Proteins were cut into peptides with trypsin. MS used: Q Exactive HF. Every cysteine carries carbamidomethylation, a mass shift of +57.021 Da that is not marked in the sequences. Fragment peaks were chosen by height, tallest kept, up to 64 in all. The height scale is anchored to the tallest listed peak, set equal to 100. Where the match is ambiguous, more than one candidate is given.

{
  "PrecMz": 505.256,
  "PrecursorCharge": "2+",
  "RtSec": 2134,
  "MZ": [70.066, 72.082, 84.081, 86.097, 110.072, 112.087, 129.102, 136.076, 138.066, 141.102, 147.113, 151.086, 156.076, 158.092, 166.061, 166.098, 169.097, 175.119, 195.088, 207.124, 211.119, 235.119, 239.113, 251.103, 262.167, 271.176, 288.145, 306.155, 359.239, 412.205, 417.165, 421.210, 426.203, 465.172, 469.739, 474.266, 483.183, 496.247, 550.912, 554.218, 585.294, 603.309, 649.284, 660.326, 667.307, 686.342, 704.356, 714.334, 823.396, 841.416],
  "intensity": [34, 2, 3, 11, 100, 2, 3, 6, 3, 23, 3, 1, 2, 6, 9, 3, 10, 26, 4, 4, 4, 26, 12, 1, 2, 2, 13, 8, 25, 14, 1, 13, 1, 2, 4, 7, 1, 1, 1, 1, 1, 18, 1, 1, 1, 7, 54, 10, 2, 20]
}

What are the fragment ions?
70.066 = imm(P) | 86.097 = imm(L/I) | 110.072 = imm(H) | 112.087 = imm(R-NH3) | 141.102 = a(2)+ | 151.086 = b(2)-H2O+ | 158.092 = y(1)-NH3+ | 169.097 = b(2)+ | 175.119 = y(1)+ | 207.124 = PH-CO internal | 211.119 = HT-CO internal | 235.119 = PH internal | 239.113 = HT internal | 271.176 = y(2)-NH3+ | 288.145 = b(3)-H2O+ | 306.155 = b(3)+ | 359.239 = y(3)+ | 412.205 = y(7)-H2O++ | 421.210 = y(7)++ | 469.739 = y(8)++ | 474.266 = y(4)+ | 483.183 = HTED internal | 496.247 = parent-H2O++ | 585.294 = y(5)-H2O+ | 603.309 = y(5)+ | 686.342 = y(6)-H2O+ | 704.356 = y(6)+ | 823.396 = y(7)-H2O+ | 841.416 = y(7)+

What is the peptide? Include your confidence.
APHTEDAIR - confident, 99%